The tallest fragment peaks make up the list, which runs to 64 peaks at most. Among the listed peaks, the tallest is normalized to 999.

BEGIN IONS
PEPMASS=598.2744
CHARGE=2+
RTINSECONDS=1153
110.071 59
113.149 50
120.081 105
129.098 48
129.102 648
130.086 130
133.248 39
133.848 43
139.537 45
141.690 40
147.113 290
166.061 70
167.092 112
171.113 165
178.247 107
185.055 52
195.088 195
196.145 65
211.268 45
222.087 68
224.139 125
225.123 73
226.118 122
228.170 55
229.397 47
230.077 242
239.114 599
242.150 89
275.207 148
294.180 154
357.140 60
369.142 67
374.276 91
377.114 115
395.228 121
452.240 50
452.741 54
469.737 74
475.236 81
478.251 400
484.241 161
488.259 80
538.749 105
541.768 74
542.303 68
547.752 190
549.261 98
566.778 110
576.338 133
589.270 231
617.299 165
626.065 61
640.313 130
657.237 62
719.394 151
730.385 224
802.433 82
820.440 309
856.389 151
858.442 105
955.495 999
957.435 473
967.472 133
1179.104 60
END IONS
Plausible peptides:
1) THTTDC[+71.0371]ATFK (medium)
Observed mass: 1194.534 Da
Fragment annotation:
- y1+ +K, 147.113
- y2+ +F, 294.180
- y3+ +T, 395.228
- y5+ +C[+71.0371]A, 640.313
- y7+ +TD, 856.389
- y8+ +T, 957.435
- y9++ +H, 547.752
- b2+ +TH, 239.114
- y1-H2O+, 129.102
- y1-NH3+, 130.086
- y9-H2O++, 538.749
- precursor-H2O++, 589.270
- imm. H, 110.071
- imm. F, 120.081

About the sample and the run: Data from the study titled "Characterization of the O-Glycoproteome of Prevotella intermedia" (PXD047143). The sample was obtained from Prevotella intermedia ATCC 25611 = DSM 20706. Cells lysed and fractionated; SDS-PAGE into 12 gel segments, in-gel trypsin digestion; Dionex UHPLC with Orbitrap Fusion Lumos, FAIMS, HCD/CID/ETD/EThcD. The proteins underwent trypsin digestion. What were the spectra measured on? Orbitrap Fusion Lumos.